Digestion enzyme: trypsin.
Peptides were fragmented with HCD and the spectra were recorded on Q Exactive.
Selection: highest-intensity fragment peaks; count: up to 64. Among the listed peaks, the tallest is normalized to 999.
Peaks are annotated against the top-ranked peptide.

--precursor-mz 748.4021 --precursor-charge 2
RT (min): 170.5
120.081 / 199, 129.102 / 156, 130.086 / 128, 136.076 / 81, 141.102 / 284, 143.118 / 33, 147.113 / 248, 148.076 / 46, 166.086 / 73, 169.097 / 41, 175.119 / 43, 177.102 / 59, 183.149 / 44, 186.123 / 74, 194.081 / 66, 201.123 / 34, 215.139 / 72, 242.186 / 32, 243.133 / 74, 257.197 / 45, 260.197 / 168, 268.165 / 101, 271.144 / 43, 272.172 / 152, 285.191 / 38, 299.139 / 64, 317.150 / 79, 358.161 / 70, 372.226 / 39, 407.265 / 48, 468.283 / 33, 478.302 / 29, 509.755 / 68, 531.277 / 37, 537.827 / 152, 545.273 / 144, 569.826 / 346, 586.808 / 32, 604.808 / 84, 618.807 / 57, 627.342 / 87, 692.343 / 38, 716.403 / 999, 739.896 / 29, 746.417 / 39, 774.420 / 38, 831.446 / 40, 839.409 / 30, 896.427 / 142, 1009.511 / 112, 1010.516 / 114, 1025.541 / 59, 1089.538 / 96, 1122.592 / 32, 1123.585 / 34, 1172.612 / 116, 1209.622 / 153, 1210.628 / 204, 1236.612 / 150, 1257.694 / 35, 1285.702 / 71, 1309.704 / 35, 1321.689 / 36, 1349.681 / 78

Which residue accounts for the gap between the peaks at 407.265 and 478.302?
Observed 71.037, residue mass 71.037, matched to alanine (A).

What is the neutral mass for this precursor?
Applying (m/z − 1.00728) × 2 yields 1494.790 Da.

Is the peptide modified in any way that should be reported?
Yes. Mods: oxidation on M8.

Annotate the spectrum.
147.113 (y1) | 260.197 (y2) | 407.265 (y3) | 478.302 (y4) | 569.826 (y9^2) | 243.133 (b2) | 358.161 (b3) | 627.342 (b5) | 774.420 (b6) | 509.755 (b8^2) | 1089.538 (b9) | 545.273 (b9^2) | 1236.612 (b10) | 618.807 (b10^2) | 1349.681 (b11) | 129.102 (y1-18) | 130.086 (y1-17) | 242.186 (y2-18) | 537.827 (y9-64^2) | 1025.541 (b9-64) | 1172.612 (b10-64) | 1285.702 (b11-64) | 215.139 (a2) | 746.417 (a6) | 1321.689 (a11) | 716.403 (precursor-64^2) | 739.896 (precursor-17^2) | 120.081 (immonium F)

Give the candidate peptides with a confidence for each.
1. LEDIRFPM[+15.9949]AFIK (very strong)